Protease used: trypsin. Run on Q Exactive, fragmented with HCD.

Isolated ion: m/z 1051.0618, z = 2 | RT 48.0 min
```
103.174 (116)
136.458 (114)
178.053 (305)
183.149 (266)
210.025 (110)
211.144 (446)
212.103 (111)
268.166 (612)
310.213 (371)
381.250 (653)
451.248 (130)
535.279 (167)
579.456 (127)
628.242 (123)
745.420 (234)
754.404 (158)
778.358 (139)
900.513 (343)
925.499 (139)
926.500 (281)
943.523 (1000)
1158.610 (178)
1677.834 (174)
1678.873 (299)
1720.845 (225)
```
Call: LPVAPSTTEYVPTPISGSR[Deamidated]K (tentative)
Fragment matches: 183.149: a2; 211.144: b2; 268.166: int PVA; 310.213: b3; 381.250: b4; 535.279: y5; 745.420: y7; 926.500: y9-17; 943.523: y9; 1158.610: b11